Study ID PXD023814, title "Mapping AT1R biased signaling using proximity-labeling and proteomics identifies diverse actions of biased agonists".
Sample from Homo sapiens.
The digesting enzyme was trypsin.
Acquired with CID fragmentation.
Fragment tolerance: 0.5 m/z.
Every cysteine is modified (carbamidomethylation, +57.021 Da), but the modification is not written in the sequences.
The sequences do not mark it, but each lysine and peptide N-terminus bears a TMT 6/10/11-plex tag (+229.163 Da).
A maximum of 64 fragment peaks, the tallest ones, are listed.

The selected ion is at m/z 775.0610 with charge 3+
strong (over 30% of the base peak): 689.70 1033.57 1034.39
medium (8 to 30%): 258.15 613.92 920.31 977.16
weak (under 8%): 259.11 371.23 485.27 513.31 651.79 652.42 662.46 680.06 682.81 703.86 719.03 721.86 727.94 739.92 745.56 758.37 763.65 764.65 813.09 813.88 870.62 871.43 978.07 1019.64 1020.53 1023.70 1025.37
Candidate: LQVEHPCTEMVADVNLPAA
Probability: 0.90
Could also be: -
Calculated mass: 2322.1551 Da
Precursor mass error: +2.6 ppm
Bond coverage: 5 of 18
Precursor neutral mass: 2322.161 Da
Cleavage: one end was not made by the enzyme
Fragment annotation:
m/z 258.15: y3
m/z 727.94: b10++
m/z 870.62: b13++
m/z 920.31: b14++
m/z 977.16: b15++
m/z 1033.57: b16++